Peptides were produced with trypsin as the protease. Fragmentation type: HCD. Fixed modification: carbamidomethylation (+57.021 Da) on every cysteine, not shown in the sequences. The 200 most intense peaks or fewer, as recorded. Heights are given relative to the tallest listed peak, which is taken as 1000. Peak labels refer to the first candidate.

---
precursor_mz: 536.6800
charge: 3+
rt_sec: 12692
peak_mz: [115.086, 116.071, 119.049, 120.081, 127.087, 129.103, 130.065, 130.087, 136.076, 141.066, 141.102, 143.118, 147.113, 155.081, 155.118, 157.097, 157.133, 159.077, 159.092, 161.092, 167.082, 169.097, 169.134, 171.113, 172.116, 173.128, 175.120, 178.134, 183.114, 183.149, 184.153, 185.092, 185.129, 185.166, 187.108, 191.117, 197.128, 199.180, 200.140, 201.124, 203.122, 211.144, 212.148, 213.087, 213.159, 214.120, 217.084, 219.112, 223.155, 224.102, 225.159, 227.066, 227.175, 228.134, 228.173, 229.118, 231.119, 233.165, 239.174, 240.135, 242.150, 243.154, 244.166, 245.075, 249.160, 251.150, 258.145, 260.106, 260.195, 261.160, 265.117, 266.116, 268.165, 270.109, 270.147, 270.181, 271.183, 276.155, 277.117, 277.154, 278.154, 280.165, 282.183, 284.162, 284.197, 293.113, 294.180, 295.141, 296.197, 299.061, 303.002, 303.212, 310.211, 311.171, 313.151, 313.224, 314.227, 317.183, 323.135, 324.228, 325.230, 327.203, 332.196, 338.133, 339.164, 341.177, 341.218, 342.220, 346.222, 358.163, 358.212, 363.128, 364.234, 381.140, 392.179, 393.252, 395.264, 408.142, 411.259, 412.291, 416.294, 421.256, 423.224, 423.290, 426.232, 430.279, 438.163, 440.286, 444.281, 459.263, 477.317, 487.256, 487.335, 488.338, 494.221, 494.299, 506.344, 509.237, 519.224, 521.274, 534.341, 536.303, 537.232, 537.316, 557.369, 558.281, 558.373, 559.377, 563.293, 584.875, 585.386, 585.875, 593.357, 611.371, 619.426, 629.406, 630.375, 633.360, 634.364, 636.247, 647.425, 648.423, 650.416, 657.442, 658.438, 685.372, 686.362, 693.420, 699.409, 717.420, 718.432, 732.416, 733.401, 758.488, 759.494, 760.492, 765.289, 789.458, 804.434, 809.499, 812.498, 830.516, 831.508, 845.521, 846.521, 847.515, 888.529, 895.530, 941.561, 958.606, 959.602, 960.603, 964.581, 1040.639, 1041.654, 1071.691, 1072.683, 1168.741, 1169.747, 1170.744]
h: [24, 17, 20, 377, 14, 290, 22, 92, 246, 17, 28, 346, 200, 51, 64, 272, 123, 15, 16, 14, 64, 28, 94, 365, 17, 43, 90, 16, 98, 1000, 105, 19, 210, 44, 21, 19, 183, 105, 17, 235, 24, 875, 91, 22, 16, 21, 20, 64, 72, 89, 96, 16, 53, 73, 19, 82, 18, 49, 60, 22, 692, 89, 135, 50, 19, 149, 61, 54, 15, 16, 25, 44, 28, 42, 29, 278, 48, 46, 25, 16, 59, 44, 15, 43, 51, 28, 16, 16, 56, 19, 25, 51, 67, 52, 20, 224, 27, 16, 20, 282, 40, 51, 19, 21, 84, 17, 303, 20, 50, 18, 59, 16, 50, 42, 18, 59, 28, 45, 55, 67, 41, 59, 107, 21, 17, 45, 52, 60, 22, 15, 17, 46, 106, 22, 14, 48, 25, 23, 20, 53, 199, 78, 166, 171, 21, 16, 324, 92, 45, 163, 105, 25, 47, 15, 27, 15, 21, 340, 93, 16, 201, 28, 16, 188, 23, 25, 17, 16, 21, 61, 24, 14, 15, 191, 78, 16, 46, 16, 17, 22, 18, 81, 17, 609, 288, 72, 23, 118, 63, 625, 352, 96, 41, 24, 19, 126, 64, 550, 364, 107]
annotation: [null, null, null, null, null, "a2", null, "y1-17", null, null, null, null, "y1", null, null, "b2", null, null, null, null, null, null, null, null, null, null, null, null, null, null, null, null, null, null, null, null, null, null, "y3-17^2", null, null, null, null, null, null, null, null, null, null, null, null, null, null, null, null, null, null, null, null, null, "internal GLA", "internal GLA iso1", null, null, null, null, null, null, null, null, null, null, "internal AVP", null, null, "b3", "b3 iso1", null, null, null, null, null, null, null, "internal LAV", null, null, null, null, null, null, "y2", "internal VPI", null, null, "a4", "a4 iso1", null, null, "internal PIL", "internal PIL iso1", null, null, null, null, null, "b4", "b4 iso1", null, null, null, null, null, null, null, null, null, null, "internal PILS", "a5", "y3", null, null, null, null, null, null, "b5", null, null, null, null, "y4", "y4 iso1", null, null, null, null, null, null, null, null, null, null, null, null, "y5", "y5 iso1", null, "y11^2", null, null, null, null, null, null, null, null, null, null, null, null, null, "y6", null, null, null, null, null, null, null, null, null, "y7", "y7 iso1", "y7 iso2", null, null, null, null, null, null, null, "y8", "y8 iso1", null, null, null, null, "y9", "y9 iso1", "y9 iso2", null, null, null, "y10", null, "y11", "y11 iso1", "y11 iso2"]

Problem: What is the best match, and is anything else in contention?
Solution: VGLAVPILSTVAALRK
ID confidence: near certain

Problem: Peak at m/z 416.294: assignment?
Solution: m/z: 416.294 | Ion: y3 | Description: the last 3 residues (LRK), charge 1+